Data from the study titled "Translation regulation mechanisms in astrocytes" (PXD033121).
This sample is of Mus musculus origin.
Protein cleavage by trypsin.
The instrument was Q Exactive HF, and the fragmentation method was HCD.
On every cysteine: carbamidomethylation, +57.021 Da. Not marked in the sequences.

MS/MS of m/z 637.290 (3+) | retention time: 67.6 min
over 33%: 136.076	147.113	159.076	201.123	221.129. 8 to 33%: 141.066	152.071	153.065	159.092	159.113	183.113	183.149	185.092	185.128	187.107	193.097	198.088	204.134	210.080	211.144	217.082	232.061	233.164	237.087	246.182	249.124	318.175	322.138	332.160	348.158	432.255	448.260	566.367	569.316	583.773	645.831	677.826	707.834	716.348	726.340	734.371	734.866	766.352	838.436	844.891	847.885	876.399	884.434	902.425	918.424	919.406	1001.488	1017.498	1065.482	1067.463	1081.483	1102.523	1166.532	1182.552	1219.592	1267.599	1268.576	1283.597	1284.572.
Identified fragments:
136.076 → immonium Y
147.113 → y1+
159.092 → immonium W
246.182 → y2+
322.138 → int. GYT
432.255 → y3+
569.316 → y4+
716.348 → y5+
902.425 → y6+
1001.488 → y7-CH4SO+
1065.482 → y7+
First choice: TSGYTFTSYWM[+15.9949]HWVK
Confidence: 95%
PTMs: oxidation on M11
Matched intensity: 24%
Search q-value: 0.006
Organism: Mus musculus
Neutral mass: 1908.848 Da
Order not shown by the fragments: T1-S8